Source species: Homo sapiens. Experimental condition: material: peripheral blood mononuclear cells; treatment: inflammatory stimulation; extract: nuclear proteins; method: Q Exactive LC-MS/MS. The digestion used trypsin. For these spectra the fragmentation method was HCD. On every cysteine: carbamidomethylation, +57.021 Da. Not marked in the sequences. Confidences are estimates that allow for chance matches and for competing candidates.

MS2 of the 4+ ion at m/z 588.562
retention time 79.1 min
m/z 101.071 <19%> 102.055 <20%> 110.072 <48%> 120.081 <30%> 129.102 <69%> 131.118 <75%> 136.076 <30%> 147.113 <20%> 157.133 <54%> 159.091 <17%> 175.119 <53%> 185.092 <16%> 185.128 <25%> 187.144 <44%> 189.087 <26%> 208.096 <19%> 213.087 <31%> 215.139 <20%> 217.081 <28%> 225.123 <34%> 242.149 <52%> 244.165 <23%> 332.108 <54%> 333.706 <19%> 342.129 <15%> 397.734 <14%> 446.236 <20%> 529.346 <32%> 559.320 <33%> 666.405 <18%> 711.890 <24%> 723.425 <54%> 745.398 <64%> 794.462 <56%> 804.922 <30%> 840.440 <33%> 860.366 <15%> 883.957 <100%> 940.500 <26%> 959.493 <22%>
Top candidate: LQETLSAADRCGAALAGHQLIR
Conf.: confident, 99%
Runners-up: none in contention
PTMs: only the fixed ones | Chemical formula: C98H167N33O32S | Cleavages seen: 11 of 21 | Protein match: DNA-dependent protein kinase catalytic subunit (PRKDC, P78527) | Residues: 15-36
Peak assignments: Q immonium = 101.071, E immonium = 102.055, H immonium = 110.072, internal-AL-CO = 157.133, y_1 = 175.119, internal-AL = 185.128, internal-TL-CO = 187.144, internal-TL = 215.139, b_2-NH3 = 225.123, b_2 = 242.149, y_5(2+) = 333.706, y_7(2+) = 397.734, y_4 = 529.346, y_5 = 666.405, y_13(2+) = 711.890, y_6 = 723.425, y_7 = 794.462, y_15(2+) = 804.922, y_16(2+) = 840.440, y_17(2+) = 883.957, y_18(2+) = 940.500